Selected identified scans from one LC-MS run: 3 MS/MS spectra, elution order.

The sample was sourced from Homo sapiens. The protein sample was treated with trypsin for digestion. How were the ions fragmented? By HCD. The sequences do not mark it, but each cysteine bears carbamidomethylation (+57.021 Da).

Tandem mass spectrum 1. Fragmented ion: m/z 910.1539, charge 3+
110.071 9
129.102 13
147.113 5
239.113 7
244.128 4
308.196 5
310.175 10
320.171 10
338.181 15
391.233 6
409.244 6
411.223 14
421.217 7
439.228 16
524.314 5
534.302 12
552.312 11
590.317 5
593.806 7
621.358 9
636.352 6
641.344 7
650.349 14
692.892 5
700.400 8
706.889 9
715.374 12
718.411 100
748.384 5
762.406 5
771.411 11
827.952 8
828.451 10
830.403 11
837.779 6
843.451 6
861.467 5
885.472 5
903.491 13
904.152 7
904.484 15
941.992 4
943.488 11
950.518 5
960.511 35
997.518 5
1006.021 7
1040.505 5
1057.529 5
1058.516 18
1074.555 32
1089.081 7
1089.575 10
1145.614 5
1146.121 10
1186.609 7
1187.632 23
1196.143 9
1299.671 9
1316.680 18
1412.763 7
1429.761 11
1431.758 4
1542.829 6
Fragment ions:
718.411,y6
960.511,y9
1074.555,y10
1187.632,y11
1316.680,y12
1058.516,b9
439.228,b4
904.484,prec-NH3+++
338.181,b3
650.349,b11++
411.223,y3
129.102,y1-H2O
903.491,y8
715.374,b6
534.302,b5-H2O
771.411,b13++
552.312,b5
830.403,b7
1429.761,y13
943.488,b8
1089.575,y19++ isotope
1146.121,y20++ isotope
828.451,y7-H2O
320.171,b3-H2O
310.175,y2
621.358,y5
1196.143,y21++
110.071,immonium H
706.889,b12++
700.400,y6-H2O
827.952,b14++
421.217,b4-H2O
1186.609,b10
1412.763,b12
239.113,HT internal
641.344,b11-H2O++
1089.081,y19++
1006.021,b18++
904.152,prec-H2O+++
593.806,b10++
843.451,y22+++
409.244,PPLT internal
885.472,y8-H2O
1057.529,y10-NH3
524.314,a5
1145.614,y20++
147.113,y1
1040.505,b9-H2O
997.518,b18-NH3++
308.196,PPL internal
762.406,b13-H2O++
941.992,b17++
244.128,DK internal
Peptide call: ISHTLYDLDKIIELNGGQPPLTYK
Assignment confidence: secure, 99%
Competing matches: none close
PTMs: none
Precursor mass error: -3.1 ppm

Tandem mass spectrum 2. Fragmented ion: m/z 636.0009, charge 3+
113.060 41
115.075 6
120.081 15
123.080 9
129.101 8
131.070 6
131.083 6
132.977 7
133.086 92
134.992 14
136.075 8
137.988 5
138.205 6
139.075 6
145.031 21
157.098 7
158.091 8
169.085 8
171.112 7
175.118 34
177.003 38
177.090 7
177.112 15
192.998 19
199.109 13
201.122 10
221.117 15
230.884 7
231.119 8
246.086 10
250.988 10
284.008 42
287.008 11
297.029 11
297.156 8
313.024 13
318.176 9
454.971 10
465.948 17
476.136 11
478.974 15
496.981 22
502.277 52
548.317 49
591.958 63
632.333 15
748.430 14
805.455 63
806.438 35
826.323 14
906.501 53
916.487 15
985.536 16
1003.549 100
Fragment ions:
1003.549,y9
805.455,y7
906.501,y8
502.277,y9++
548.317,y4
175.118,y1
985.536,y9-H2O
748.430,y6
246.086,b2
318.176,y5++
158.091,y1-NH3
136.075,immonium Y
Peptide call: MNANSLLASPTGLSPYLR isolated at M+1
Assignment confidence: probable, 90%
Competing matches: none close
PTMs: none

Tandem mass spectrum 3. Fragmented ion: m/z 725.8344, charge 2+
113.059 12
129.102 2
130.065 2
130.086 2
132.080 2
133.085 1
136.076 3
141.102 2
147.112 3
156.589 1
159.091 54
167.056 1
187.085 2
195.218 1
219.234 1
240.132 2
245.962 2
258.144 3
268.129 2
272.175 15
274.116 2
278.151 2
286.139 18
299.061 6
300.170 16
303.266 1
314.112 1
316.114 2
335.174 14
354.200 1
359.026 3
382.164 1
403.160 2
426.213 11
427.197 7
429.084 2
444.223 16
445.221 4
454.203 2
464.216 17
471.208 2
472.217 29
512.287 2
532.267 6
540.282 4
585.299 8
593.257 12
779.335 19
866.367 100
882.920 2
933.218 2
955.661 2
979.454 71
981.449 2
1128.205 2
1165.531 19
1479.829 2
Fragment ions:
866.367,y7
979.454,y8
159.091,immonium W
472.217,b4
779.335,y6
1165.531,y9
286.139,b3
464.216,y4
444.223,a4
300.170,LW internal
272.175,LW-CO internal
335.174,y3
593.257,y5
585.299,b5
147.112,y1
258.144,a3
130.086,y1-NH3
403.160,SWE internal
129.102,y1-H2O
316.114,EEG internal
268.129,b3-H2O
454.203,b4-H2O
278.151,y2
274.116,SW internal
Peptide call: GDLWISWEEGMK
Assignment confidence: secure, 99%
Competing matches: none close
PTMs: none
Precursor mass error: -3.9 ppm